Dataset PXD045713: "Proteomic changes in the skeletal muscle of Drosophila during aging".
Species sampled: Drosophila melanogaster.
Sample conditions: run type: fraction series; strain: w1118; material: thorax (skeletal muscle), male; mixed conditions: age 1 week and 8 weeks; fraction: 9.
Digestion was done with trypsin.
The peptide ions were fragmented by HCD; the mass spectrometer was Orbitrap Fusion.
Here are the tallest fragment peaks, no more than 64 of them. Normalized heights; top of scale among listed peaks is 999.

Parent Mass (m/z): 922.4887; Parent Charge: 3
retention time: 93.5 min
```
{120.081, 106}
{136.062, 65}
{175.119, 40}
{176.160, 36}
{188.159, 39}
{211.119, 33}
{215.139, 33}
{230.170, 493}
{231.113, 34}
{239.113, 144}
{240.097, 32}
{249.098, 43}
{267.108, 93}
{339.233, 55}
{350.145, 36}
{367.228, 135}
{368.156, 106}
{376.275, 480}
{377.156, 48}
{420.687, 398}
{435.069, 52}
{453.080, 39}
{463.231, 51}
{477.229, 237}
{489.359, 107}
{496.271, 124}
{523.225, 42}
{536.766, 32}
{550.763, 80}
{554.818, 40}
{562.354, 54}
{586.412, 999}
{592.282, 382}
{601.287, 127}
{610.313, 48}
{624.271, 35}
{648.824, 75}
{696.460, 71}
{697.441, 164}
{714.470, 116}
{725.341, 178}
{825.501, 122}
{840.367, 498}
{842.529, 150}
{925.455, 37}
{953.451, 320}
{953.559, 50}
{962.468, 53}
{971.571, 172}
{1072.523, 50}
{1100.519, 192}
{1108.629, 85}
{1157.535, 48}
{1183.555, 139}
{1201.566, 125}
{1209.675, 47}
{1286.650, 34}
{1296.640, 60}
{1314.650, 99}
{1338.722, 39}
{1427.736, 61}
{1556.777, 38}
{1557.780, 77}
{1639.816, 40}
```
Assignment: (+229.16)-HENDDLFTLIETHEQQPLK(+229.16)
P(correct): 0.99
Modifications: a TMT 6/10/11-plex tag on the N-terminus and a TMT 6/10/11-plex tag on K19
Formula: C117[13C]8H195N29[15N]2O39
Calculated mass: 2764.4438 Da
Intensity explained: 91%
Protein match: Grasp65 (Grasp65, Q9VW57)
Neutral mass: 2764.444 Da
Assignments:
```
{120.081, 106} (imm(F))
{136.062, 65} (unknown)
{175.119, 40} (unknown)
{176.160, 36} (unknown)
{188.159, 39} (unknown)
{211.119, 33} (internal TH-CO)
{215.139, 33} (internal TL)
{230.170, 493} (whole tag)
{231.113, 34} (unknown)
{239.113, 144} (internal TH)
{240.097, 32} (unknown)
{249.098, 43} (internal HE-H2O)
{267.108, 93} (internal HE)
{339.233, 55} (a1)
{350.145, 36} (internal ETH-H2O)
{367.228, 135} (b1)
{368.156, 106} (internal ETH)
{376.275, 480} (y1)
{377.156, 48} (unknown)
{420.687, 398} (b5 2+)
{435.069, 52} (unknown)
{453.080, 39} (unknown)
{463.231, 51} (unknown)
{477.229, 237} (b6 2+)
{489.359, 107} (y2)
{496.271, 124} (b2)
{523.225, 42} (internal HEQQ)
{536.766, 32} (unknown)
{550.763, 80} (b7 2+)
{554.818, 40} (y7 2+)
{562.354, 54} (unknown)
{586.412, 999} (y3)
{592.282, 382} (b8-H2O 2+)
{601.287, 127} (b8 2+)
{610.313, 48} (b3)
{624.271, 35} (unknown)
{648.824, 75} (b9-H2O 2+)
{696.460, 71} (y4-H2O)
{697.441, 164} (y4-NH3)
{714.470, 116} (y4)
{725.341, 178} (b4)
{825.501, 122} (y5-NH3)
{840.367, 498} (b5)
{842.529, 150} (y5)
{925.455, 37} (a6)
{953.451, 320} (b6)
{953.559, 50} (y6-H2O)
{962.468, 53} (b14 2+)
{971.571, 172} (y6)
{1072.523, 50} (a7)
{1100.519, 192} (b7)
{1108.629, 85} (y7)
{1157.535, 48} (unknown)
{1183.555, 139} (b8-H2O)
{1201.566, 125} (b8)
{1209.675, 47} (y8)
{1286.650, 34} (a9)
{1296.640, 60} (b9-H2O)
{1314.650, 99} (b9)
{1338.722, 39} (y9)
{1427.736, 61} (b10)
{1556.777, 38} (b11)
{1557.780, 77} (unknown)
{1639.816, 40} (b12-H2O)
```